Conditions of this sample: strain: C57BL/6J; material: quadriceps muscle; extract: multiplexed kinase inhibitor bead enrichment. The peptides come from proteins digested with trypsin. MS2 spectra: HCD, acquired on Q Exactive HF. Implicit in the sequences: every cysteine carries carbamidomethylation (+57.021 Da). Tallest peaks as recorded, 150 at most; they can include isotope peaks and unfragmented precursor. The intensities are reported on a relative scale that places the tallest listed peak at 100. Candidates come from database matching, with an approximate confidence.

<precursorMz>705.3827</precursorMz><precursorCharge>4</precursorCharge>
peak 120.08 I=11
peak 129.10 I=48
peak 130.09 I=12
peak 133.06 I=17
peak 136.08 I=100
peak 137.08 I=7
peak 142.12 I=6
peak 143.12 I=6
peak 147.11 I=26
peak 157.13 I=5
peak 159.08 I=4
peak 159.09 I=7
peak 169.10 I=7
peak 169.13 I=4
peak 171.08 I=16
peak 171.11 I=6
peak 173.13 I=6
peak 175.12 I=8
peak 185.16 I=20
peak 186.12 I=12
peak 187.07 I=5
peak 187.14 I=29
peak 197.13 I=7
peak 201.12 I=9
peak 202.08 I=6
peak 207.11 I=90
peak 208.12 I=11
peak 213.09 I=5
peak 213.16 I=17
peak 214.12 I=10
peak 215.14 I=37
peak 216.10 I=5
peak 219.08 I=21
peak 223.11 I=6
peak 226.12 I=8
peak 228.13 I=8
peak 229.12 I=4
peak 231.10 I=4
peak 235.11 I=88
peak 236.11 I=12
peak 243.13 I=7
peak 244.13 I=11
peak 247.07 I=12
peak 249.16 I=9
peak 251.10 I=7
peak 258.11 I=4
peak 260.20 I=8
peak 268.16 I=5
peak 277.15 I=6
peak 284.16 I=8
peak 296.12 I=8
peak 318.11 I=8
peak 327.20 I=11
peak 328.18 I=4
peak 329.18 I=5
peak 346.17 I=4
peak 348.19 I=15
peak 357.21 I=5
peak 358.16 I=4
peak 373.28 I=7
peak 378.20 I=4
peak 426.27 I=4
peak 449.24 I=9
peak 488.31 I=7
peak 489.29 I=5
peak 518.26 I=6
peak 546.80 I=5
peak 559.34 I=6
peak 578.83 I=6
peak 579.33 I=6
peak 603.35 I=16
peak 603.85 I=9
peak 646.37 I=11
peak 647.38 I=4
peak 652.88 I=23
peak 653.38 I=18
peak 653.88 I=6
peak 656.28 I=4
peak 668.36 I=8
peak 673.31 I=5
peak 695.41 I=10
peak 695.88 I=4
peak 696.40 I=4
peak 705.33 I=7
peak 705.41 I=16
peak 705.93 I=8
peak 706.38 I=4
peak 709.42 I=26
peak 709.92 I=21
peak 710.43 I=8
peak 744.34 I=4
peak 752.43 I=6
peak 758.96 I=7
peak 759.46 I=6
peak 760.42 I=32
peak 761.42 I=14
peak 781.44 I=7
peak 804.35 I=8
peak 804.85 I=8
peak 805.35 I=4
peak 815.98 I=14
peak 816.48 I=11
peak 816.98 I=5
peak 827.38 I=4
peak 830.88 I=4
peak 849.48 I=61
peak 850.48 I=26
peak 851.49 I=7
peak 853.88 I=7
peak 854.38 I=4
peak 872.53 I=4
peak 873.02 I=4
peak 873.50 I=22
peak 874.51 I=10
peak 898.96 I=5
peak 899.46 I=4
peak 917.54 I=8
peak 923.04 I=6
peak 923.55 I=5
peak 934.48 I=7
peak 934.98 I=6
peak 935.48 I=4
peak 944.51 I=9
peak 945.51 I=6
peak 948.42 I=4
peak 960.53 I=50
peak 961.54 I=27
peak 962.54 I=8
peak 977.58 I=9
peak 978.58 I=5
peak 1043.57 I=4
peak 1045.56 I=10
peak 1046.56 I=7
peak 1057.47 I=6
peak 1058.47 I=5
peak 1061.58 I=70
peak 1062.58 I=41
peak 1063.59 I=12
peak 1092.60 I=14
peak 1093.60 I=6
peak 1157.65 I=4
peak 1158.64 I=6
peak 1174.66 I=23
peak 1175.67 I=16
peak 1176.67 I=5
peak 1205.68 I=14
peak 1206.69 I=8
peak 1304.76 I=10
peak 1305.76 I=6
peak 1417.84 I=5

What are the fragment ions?
- 129.10: y1-H2O
- 130.09: y1-NH3
- 147.11: y1
- 187.14: a2
- 197.13: b2-H2O
- 215.14: b2
- 216.10: internal SAG
- 258.11: internal AGE
- 327.20: internal LNV
- 328.18: internal VLD
- 329.18: b3
- 357.21: internal LDK
- 426.27: internal NVIV
- 489.29: y10 2+
- 546.80: y11 2+
- 603.35: y12 2+
- 603.85: y12 2+ iso1
- 652.88: y13 2+
- 653.38: y13 2+ iso1
- 653.88: y13 2+ iso2
- 656.28: b7-NH3
- 673.31: b7
- 695.41: y7
- 709.42: y14 2+
- 709.92: y14 2+ iso1
- 710.43: y14 2+ iso2
- 752.43: y8
- 758.96: y15 2+
- 759.46: y15 2+ iso1
- 815.98: y16 2+
- 816.48: y16 2+ iso1
- 816.98: y16 2+ iso2
- 827.38: b9-H2O
- 849.48: y9
- 850.48: y9 iso1
- 851.49: y9 iso2
- 872.53: y17 2+
- 873.02: y17 2+ iso1
- 923.04: y18 2+
- 923.55: y18 2+ iso1
- 977.58: y10
- 978.58: y10 iso1
- 1057.47: b11-H2O
- 1058.47: b11-H2O iso1
- 1092.60: y11
- 1093.60: y11 iso1
- 1205.68: y12
- 1206.69: y12 iso1
- 1304.76: y13
- 1305.76: y13 iso1
- 1417.84: y14

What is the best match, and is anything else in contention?
LTNSAGEATETLNVIVLDKPGPPTGPVK 99%

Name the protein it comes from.
Titin (Ttn, A2ASS6), residues 24011 to 24038.

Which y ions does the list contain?
y1, y7, y8, y9, y10, y11, y12, y13, y14, y15, y16, y17 and y18.